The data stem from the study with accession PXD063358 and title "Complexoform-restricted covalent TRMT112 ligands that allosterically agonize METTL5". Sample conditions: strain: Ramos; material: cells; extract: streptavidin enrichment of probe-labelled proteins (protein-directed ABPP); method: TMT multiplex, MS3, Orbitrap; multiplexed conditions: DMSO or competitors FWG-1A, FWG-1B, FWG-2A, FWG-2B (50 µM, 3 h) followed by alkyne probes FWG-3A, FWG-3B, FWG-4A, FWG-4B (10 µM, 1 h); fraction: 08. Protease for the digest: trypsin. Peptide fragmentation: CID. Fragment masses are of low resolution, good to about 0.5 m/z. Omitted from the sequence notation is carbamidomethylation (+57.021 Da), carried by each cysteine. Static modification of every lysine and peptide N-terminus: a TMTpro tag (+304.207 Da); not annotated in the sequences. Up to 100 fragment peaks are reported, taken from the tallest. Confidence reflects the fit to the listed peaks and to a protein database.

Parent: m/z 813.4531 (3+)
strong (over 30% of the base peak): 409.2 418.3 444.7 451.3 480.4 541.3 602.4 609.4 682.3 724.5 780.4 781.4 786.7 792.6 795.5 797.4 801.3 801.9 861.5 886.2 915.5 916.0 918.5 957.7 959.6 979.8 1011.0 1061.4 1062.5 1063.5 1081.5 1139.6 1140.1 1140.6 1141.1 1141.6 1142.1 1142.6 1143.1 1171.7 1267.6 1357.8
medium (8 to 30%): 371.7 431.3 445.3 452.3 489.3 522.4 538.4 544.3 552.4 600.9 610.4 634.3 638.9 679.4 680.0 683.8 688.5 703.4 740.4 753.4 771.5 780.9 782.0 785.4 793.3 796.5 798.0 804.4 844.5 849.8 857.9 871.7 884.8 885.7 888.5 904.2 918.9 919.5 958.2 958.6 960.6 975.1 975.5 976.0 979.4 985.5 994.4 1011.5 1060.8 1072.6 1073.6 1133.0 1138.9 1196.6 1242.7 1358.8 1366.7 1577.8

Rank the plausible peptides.
IALTGGAALVADYGHDGTK, high

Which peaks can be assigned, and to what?
451.3: y(1)
552.4: y(2)
609.4: y(3)
724.5: y(4)
861.5: y(5)
431.3: y(5)++
918.5: y(6)
1081.5: y(7)
1196.6: y(8)
1267.6: y(9)
634.3: y(9)++
1366.7: y(10)
683.8: y(10)++
740.4: y(11)++
918.9: y(16)++
975.5: y(17)++
1011.0: y(18)++
418.3: b(1)
489.3: b(2)
602.4: b(3)
703.4: b(4)
888.5: b(7)
959.6: b(8)
1072.6: b(9)
1171.7: b(10)
1242.7: b(11)
1357.8: b(12)
679.4: b(12)++
1577.8: b(14)
857.9: b(15)++
915.5: b(16)++
994.4: b(18)++
844.5: y(5)-NH3
780.4: b(14)-H2O++
985.5: b(18)-H2O++
541.3: y(7)++ or y(13)+++
452.3: y(1) M+1
610.4: y(3) M+1
960.6: b(8) M+1
1073.6: b(9) M+1
1358.8: b(12) M+1

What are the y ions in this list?
y1, y2, y3, y4, y5, y6, y7, y8, y9, y10, y11, y16, y17 and y18.

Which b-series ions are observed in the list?
b1, b2, b3, b4, b7, b8, b9, b10, b11, b12, b14, b15, b16 and b18.